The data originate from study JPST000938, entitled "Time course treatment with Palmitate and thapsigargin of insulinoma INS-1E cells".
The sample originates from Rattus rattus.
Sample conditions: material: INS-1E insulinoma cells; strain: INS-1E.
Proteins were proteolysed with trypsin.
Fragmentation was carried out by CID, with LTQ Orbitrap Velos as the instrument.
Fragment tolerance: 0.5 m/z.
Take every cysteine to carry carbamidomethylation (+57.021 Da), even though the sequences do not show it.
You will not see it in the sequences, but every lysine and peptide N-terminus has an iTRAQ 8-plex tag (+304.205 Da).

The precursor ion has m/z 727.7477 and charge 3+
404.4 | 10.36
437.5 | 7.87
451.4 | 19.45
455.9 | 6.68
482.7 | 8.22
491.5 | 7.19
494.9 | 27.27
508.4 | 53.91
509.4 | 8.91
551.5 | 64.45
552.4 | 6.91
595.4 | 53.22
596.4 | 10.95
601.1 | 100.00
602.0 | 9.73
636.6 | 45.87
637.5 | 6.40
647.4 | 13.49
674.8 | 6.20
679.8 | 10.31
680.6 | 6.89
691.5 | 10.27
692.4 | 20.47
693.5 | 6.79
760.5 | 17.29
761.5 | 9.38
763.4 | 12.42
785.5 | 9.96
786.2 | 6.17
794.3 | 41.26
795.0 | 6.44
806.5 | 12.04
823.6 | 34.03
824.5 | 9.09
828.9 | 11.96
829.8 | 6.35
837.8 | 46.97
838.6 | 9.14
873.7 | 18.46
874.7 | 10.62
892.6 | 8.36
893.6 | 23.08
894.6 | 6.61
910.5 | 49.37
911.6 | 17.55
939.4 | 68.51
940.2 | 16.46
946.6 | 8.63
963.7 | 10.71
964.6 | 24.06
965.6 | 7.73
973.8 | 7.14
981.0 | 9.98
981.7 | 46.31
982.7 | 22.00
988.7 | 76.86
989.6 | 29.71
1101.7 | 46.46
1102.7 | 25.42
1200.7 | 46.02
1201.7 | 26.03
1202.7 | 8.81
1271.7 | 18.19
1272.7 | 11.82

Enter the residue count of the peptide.
15 residues.

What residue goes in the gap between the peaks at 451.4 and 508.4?
The interval measures 57.0 and matches glycine (G), residue mass 57.0.

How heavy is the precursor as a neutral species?
In daltons, 2180.221, from (m/z − 1.00728) × 3.

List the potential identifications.
VNELLDLVASNNSGK
Chance of being right: 99%
Other possibilities: none found

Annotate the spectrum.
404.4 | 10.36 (b1+)
437.5 | 7.87 (b5++)
451.4 | 19.45 (y1+)
455.9 | 6.68 (y6++)
482.7 | 8.22 (none)
491.5 | 7.19 (none)
494.9 | 27.27 (none)
508.4 | 53.91 (y2+)
509.4 | 8.91 (y2+ isotope)
551.5 | 64.45 (b7++)
552.4 | 6.91 (none)
595.4 | 53.22 (y3+)
596.4 | 10.95 (y3+ isotope)
601.1 | 100.00 (b8++)
602.0 | 9.73 (none)
636.6 | 45.87 (b9++)
637.5 | 6.40 (none)
647.4 | 13.49 (b3+)
674.8 | 6.20 (none)
679.8 | 10.31 (b10++)
680.6 | 6.89 (none)
691.5 | 10.27 (y4-H2O+)
692.4 | 20.47 (y4-NH3+)
693.5 | 6.79 (y4-NH3+ isotope)
760.5 | 17.29 (b4+)
761.5 | 9.38 (b4+ isotope)
763.4 | 12.42 (none)
785.5 | 9.96 (none)
786.2 | 6.17 (none)
794.3 | 41.26 (b12++)
795.0 | 6.44 (none)
806.5 | 12.04 (y5-NH3+)
823.6 | 34.03 (y5+)
824.5 | 9.09 (y5+ isotope)
828.9 | 11.96 (none)
829.8 | 6.35 (none)
837.8 | 46.97 (b13++)
838.6 | 9.14 (none)
873.7 | 18.46 (b5+)
874.7 | 10.62 (b5+ isotope)
892.6 | 8.36 (y6-H2O+)
893.6 | 23.08 (y6-NH3+)
894.6 | 6.61 (y6-NH3+ isotope)
910.5 | 49.37 (y6+)
911.6 | 17.55 (y6+ isotope)
939.4 | 68.51 (none)
940.2 | 16.46 (none)
946.6 | 8.63 (none)
963.7 | 10.71 (none)
964.6 | 24.06 (y7-NH3+)
965.6 | 7.73 (y7-NH3+ isotope)
973.8 | 7.14 (none)
981.0 | 9.98 (none)
981.7 | 46.31 (y7+)
982.7 | 22.00 (y7+ isotope)
988.7 | 76.86 (b6+)
989.6 | 29.71 (b6+ isotope)
1101.7 | 46.46 (b7+)
1102.7 | 25.42 (b7+ isotope)
1200.7 | 46.02 (b8+)
1201.7 | 26.03 (b8+ isotope)
1202.7 | 8.81 (none)
1271.7 | 18.19 (b9+)
1272.7 | 11.82 (b9+ isotope)

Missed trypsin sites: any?
Count: 0.

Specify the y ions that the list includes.
y1, y2, y3, y5, y6 and y7.

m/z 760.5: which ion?
The signal at m/z 760.5 corresponds to b4+, namely the first 4 residues (VNEL), charge 1+.